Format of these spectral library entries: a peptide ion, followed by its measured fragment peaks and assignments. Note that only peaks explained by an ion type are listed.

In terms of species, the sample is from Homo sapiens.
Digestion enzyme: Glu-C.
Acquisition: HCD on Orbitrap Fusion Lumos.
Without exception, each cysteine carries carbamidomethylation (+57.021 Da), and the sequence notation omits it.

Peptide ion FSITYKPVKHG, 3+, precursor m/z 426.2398
110.072; 9.3 [imm(H)]
120.081; 100.0 [imm(F)]
136.076; 6.5 [imm(Y)]
169.134; 2.2 [PV-CO internal]
173.129; 28.4 [SI-CO internal]
187.144; 3.2 [IT-CO internal]
195.088; 2.0 [y2-H2O]
197.129; 4.2 [PV internal]
201.124; 9.1 [SI internal]
207.113; 18.7 [a2]
213.099; 35.4 [y2]
215.139; 3.5 [IT internal]
226.155; 1.1 [KP internal]
228.171; 1.1 [VK internal]
235.108; 7.1 [b2]
237.124; 10.8 [TY-CO internal]
265.119; 2.8 [TY internal]
269.161; 3.8 [y5²⁺]
284.161; 6.3 [SIT-H2O internal]
292.166; 9.2 [YK internal]
302.172; 6.6 [SIT internal]
325.224; 12.4 [KPV internal]
330.182; 1.3 [b3-H2O]
333.209; 3.3 [y6²⁺]
341.194; 7.4 [y3]
393.215; 1.9 [TYK internal]
414.741; 1.9 [y7²⁺]
431.229; 1.5 [b4-H2O]
440.262; 1.7 [y4]
453.320; 2.7 [KPVK internal]
456.260; 1.1 [y8-H2O²⁺]
462.284; 2.4 [PVKH internal]
465.265; 11.6 [y8²⁺]
521.807; 4.8 [y9²⁺]
537.315; 33.9 [y5]
556.318; 1.6 [y10-H2O²⁺]
565.323; 8.3 [y10²⁺]
665.411; 10.2 [y6]
828.474; 6.9 [y7]
929.521; 11.2 [y8]
Confidence: 99%

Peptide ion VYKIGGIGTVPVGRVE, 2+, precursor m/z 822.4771
136.076; 9.1 [imm(Y)]
148.060; 9.2 [y1]
171.113; 5.7 [IG internal]
235.144; 17.4 [a2]
263.139; 8.0 [b2]
292.166; 14.8 [YK internal]
391.234; 11.2 [b3]
460.252; 5.4 [y4]
486.309; 6.3 [b4-H2O]
504.318; 26.1 [b4]
561.341; 6.7 [b5]
618.360; 7.9 [b6]
639.344; 4.5 [y6-NH3]
656.374; 48.3 [y6]
691.412; 40.8 [y14²⁺]
731.443; 10.8 [b7]
755.441; 7.3 [y7]
772.945; 14.1 [y15²⁺]
856.492; 11.0 [y8]
913.510; 49.7 [y9]
1026.594; 12.6 [y10]
1083.617; 24.1 [y11]
1140.638; 100.0 [y12]
1253.720; 67.1 [y13]
1381.820; 8.9 [y14]
Confidence: 99%